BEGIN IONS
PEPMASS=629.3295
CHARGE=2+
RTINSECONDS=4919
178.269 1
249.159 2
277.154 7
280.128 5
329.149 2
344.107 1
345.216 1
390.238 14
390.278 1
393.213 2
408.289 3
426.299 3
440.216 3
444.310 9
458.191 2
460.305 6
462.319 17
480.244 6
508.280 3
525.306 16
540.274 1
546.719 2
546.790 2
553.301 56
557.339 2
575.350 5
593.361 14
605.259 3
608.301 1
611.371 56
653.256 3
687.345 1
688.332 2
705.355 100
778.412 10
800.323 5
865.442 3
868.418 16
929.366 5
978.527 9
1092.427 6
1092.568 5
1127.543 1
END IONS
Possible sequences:
#1 LYIYPQSLNF, 99%
Modified residues: none
Molecular formula: C62H88N12O16
Monoisotopic mass: 1256.6441 Da
Precursor mass error: +0.3 ppm
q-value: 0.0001
Protein match: Dedicator of cytokinesis protein 7 (DOCK7, Q96N67)
Position in protein: 564-573
Protein's organism: Homo sapiens
Observed mass: 1256.644 Da
Explained peaks: 249.159 = a2 | 277.154 = b2 | 280.128 = y2 | 390.238 = b3 | 393.213 = y3 | 440.216 = internal YIY | 480.244 = y4 | 525.306 = a4 | 540.274 = internal PQSLN | 553.301 = b4 | 608.301 = y5 | 687.345 = y6-H2O | 688.332 = y6-NH3 | 705.355 = y6 | 778.412 = b6 | 865.442 = b7 | 868.418 = y7 | 978.527 = b8 | 1092.568 = b9 | 1127.543 = y9-NH3
Likely also present: PYNDYFEYF/2 at m/z 629.26, with 329.149 = y2 | 458.191 = y3 | 605.259 = y4 | 653.256 = b5 | 800.323 = b6 | 929.366 = b7 | 1092.427 = b8

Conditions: organism=Homo sapiens. The sample: extract: HLA ligand immunoaffinity purification; method: Orbitrap Fusion Lumos DDA. No protease was added before measurement. Precursor fragmentation: CID.